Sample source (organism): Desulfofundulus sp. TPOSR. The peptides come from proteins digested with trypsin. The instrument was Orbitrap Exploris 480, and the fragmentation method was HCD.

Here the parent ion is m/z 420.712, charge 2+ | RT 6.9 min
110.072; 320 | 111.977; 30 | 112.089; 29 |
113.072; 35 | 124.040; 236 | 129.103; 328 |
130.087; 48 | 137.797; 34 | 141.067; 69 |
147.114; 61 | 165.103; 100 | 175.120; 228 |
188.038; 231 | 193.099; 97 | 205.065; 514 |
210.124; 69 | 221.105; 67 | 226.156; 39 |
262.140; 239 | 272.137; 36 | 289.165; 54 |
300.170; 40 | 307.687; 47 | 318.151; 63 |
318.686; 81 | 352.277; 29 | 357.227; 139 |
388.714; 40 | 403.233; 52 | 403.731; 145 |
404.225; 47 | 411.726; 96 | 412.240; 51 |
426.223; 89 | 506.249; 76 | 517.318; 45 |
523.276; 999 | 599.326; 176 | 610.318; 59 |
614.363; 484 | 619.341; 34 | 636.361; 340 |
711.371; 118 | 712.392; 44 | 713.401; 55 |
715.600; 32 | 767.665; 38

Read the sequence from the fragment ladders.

The precursor sits at m/z 420.712 with charge 2+, so the neutral mass is 839.409 Da.

y ladder, starting at 19.018 for water plus a proton, read from the C-terminus:
y1 175.120: +156.102 = R
y2 289.165: +114.045 = N
y3 426.223: +137.058 = H
y4 523.276: +97.053 = P
y5 636.361: +113.085 = L/I
Last y -> MH+ (whole peptide): 204.06 = a gap (could be C + T, or G + M(+15.99), in either order)

b series (read from the N-terminus; start 1.007, a proton):
b2 205.065: +204.058 = a gap (could be C + T, or G + M(+15.99), in either order)
b3 318.151: +113.086 = L/I

That gives [204.058]LPHNR; these steps do not settle the rest. I and L are not distinguished.

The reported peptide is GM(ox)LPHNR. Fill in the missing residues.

- GM(ox): calculated 204.057, observed 204.058
Whole peptide: calculated 839.407 Da, measured 839.409.

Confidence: 0.99
Peaks accounted for: immonium H 110.072, immonium R-NH3 112.089, b2-CH4SO 141.067, y1 175.120, b2 205.065, y4²⁺ 262.140, y2-NH3 272.137, y2 289.165, b3 318.151, y5²⁺ 318.686, prec-CH4SO²⁺ 388.714, y3 426.223, y4-NH3 506.249, y4 523.276, y5-NH3 619.341, y5 636.361